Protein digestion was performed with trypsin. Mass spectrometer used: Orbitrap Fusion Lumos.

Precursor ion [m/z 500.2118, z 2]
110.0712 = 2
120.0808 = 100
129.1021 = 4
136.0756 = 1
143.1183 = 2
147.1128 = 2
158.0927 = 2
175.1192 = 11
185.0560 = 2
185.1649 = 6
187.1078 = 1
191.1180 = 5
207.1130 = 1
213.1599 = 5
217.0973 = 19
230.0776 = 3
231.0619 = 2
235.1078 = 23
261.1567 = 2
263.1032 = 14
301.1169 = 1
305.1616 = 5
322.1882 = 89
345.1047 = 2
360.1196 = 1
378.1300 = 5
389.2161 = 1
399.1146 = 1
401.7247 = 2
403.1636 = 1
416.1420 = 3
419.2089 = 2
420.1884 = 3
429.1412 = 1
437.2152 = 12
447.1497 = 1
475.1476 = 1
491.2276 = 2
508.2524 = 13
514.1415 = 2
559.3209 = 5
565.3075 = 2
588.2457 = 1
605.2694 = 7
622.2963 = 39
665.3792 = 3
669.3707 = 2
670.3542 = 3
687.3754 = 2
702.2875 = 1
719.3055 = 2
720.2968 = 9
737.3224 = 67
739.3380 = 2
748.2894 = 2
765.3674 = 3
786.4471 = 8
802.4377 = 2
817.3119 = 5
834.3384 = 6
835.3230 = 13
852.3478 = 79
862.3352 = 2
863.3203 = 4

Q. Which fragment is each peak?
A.
- imm F, 120.0808
- y2, 322.1882
- y7, 852.3478
- y6, 737.3224
- y5, 622.2963
- a2, 235.1078
- b2, 263.1032
- y7-NH3, 835.3230
- y4, 508.2524
- y3, 437.2152
- y1, 175.1192
- y6-NH3, 720.2968
- y5-NH3, 605.2694
- y7-H2O, 834.3384
- y2-NH3, 305.1616
- b3, 378.1300
- y3-NH3, 420.1884
- internal DN, 230.0776
- internal DDNA, 416.1420
- y1-NH3, 158.0927
- internal DDN, 345.1047
- y3-H2O, 419.2089
- y4-NH3, 491.2276
- internal DD, 231.0619
- y6-H2O, 719.3055
- internal DNA, 301.1169
- b4-NH3, 475.1476
- b3-H2O, 360.1196

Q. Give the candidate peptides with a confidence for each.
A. FDDNADFR (near certain, 99%)
Probably mixed in: LVVQGLQNK (2+, m/z 499.80): y1 147.1128, b2 213.1599, y2 261.1567, y3 389.2161, y5 559.3209, y6 687.3754, y7 786.4471